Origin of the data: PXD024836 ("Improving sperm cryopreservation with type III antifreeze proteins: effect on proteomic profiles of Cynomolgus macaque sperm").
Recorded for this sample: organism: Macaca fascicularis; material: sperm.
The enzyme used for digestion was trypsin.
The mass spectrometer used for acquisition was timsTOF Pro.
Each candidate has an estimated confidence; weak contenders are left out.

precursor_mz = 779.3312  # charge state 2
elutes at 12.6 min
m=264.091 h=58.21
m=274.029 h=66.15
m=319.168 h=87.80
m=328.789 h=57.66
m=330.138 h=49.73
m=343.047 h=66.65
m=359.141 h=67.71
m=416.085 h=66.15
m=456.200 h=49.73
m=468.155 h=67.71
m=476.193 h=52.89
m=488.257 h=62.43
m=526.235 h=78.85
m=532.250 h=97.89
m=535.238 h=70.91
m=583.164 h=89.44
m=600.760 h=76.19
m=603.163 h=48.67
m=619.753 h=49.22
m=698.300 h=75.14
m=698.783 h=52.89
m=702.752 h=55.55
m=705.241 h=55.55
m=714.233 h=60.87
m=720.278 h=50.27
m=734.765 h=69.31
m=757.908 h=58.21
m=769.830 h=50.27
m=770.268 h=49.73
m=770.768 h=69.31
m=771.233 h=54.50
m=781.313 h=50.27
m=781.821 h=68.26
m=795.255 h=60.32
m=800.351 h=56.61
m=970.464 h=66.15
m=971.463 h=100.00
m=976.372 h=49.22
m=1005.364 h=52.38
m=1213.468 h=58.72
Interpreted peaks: no assignments
Top candidate: no reliable match